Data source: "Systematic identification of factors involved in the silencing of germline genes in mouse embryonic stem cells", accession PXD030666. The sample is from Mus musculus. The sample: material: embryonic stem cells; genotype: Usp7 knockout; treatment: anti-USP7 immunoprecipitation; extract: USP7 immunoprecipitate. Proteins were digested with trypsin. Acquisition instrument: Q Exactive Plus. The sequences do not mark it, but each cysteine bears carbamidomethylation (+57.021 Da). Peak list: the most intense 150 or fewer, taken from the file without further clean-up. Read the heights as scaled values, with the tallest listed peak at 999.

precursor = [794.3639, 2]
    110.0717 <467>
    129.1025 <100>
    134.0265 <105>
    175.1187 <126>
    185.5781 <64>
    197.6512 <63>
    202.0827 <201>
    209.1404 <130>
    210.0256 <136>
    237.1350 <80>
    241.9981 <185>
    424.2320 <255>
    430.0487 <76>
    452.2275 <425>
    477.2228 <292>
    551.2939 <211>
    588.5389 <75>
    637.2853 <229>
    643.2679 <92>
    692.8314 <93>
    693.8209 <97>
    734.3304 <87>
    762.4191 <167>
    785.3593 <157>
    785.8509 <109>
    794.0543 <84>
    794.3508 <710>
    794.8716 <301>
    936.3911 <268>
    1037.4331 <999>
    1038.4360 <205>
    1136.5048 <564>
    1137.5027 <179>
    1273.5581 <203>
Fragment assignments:
175.1187: y1 +R
477.2228: y4 +AAC
936.3911: y8
1037.4331: y9 +T
1136.5048: y10 +V
1273.5581: y11 +H
637.2853: y11^2
693.8209: y12^2 +L
202.0827: b2 +SN
452.2275: b4 +LH
551.2939: b5 +V
424.2320: a4
785.3593: prec-18^2
785.8509: prec-17^2
209.1404: int. HV-28
237.1350: int. HV
110.0717: immonium H
1038.4360: y9 M+1
1137.5027: y10 M+1
Best match: SNLHVTSQEDAACR
ID confidence: 0.99
Next best: none close
Mods: only the fixed ones | Theoretical neutral mass: 1586.7107 Da | Mass error: +1.6 ppm | Explained intensity: 69% | Backbone bonds with an ion: 7 of 13